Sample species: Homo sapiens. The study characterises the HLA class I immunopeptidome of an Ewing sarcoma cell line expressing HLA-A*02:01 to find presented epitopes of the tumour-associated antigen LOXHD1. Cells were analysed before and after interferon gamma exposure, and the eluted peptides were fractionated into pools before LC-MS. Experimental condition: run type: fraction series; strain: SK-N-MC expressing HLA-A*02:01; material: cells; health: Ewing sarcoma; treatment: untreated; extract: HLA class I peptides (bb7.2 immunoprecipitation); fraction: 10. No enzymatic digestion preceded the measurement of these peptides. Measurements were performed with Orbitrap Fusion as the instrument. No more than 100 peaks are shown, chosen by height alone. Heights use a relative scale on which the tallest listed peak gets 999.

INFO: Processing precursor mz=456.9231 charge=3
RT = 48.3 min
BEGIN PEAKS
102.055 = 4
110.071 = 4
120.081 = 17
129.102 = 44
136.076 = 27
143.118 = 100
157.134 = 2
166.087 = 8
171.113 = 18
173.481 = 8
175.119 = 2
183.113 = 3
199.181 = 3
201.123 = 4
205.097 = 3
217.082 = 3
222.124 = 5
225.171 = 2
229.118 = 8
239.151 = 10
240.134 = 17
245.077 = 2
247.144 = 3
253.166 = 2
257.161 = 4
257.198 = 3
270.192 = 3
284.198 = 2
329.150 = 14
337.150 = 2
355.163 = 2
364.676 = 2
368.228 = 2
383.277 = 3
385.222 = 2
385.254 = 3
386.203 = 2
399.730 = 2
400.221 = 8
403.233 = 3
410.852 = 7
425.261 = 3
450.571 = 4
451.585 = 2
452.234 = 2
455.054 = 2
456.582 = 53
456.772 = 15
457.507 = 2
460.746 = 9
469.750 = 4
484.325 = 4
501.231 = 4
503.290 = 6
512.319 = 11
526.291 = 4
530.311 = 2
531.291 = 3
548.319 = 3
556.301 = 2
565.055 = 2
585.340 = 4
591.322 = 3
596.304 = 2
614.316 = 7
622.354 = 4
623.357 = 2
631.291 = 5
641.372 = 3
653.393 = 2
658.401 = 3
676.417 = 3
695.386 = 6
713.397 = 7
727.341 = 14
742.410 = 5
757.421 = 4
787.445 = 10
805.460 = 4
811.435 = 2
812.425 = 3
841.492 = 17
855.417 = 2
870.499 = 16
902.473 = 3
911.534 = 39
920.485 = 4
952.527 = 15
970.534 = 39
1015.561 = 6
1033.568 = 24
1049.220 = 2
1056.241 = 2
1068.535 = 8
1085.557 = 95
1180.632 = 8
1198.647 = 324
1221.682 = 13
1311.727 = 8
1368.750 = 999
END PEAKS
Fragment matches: 166.087 y1 +F, 329.150 y2 +Y, 585.340 y4 +KK, 713.397 y5 +Q, 841.492 y6 +K, 970.534 y7 +E, 1085.557 y8 +D, 1198.647 y9 +L, 400.221 y9^3+, 1311.727 y10 +L, 171.113 b2 +GL, 284.198 b3 +L, 952.527 y7-H2O, 1068.535 y8-NH3, 1180.632 y9-H2O, 143.118 a2, 1368.750 precursor, 385.254 int. KQK, 386.203 int. EKQ, 501.231 int. DEKQ, 548.319 int. QKKY, 102.055 immonium E, 120.081 immonium F, 136.076 immonium Y
Proposed sequence: GLLDEKQKKYF
Confidence in the match: 99%
Formula: C64H101N15O18
Calculated mass: 1367.7449 Da
Matched intensity: 78%
Bonds covered: 9 of 10
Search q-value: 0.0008
Observed mass: 1367.747 Da
Order not fixed by the main ion series: none